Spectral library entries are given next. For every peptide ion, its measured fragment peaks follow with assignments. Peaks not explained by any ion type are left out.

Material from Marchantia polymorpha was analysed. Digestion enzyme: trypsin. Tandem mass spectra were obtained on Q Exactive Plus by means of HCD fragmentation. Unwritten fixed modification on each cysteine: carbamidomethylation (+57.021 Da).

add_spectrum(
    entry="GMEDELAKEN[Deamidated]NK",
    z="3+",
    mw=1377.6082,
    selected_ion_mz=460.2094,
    data={102.055: (33, "E immonium"), 104.053: (19, "M immonium"), 129.102: (90, "y1-18"), 130.086: (23, "y1-17"), 131.081: (15, "y2(2+)"), 147.112: (40, "y1"), 161.074: (100, "a2"), 189.068: (31, "b2"), 244.129: (14, "y2-17"), 261.155: (63, "y2"), 356.107: (16, "int EDE-18"), 374.118: (27, "int EDE"), 376.182: (8, "y3"), 409.221: (12, "y7(2+)"), 464.738: (10, "y8-18(2+)"), 473.740: (14, "y8(2+)"), 487.212: (11, "y4-18"), 505.224: (20, "y4"), 531.260: (15, "y9(2+)"), 586.773: (40, "y10-18(2+)"), 595.779: (46, "y10(2+)"), 633.317: (22, "y5"), 687.329: (10, "y6-17"), 704.356: (47, "y6"), 817.438: (15, "y7")}
)
Reliability: 98%

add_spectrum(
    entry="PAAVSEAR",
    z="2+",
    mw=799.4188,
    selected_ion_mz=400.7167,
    data={102.055: (3, "E immonium"), 112.087: (3, "R-17 immonium"), 115.087: (5, "int AA-28"), 141.102: (74, "a2"), 143.082: (3, "int AA"), 143.118: (5, "int AV-28"), 158.091: (8, "y1-17"), 159.112: (33, "int VS-28"), 169.097: (65, "b2"), 171.113: (3, "int AV"), 175.119: (29, "y1"), 187.108: (6, "int VS"), 217.082: (3, "int SE"), 229.131: (7, "y2-17"), 240.134: (38, "b3"), 246.156: (32, "y2"), 258.145: (3, "int AVS"), 288.119: (3, "int SEA"), 307.668: (3, "y6-18(2+)"), 311.207: (8, "a4"), 339.205: (6, "b4"), 445.205: (5, "y4-17"), 462.230: (39, "y4"), 561.299: (30, "y5"), 632.335: (99, "y6"), 703.372: (100, "y7")}
)
Reliability: 99%

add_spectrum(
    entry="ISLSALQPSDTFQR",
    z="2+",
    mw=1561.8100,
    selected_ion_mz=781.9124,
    data={101.072: (2, "Q immonium"), 159.076: (2, "int SA"), 173.128: (4, "a2"), 175.118: (5, "y1"), 183.112: (1, "b2-18"), 185.128: (2, "int AL"), 201.123: (8, "b2"), 242.149: (5, "int LQ"), 254.148: (4, "int LSA-18"), 270.144: (3, "int SLS-18"), 272.159: (7, "int LSA"), 288.154: (2, "int SLS"), 296.196: (7, "b3-18"), 313.187: (2, "int ALQ"), 314.206: (1, "b3"), 359.192: (7, "int SLSA"), 383.228: (3, "b4-18"), 385.243: (3, "int LSAL"), 400.219: (3, "int SALQ"), 401.239: (3, "b4"), 444.280: (4, "a5"), 450.244: (1, "y3"), 454.265: (15, "b5-18"), 472.275: (10, "b5"), 480.731: (2, "y8-18(2+)"), 551.293: (8, "y4"), 557.366: (1, "a6"), 567.349: (3, "b6-18"), 585.355: (3, "b6"), 666.315: (1, "y5"), 713.417: (2, "b7"), 753.350: (3, "y6"), 832.385: (1, "y7-18"), 833.380: (2, "y7-17"), 850.403: (100, "y7"), 960.445: (5, "y8-18"), 961.437: (10, "y8-17"), 978.461: (23, "y8"), 1091.545: (22, "y9"), 1162.583: (10, "y10"), 1249.616: (11, "y11"), 1362.696: (2, "y12")}
)
Reliability: 99%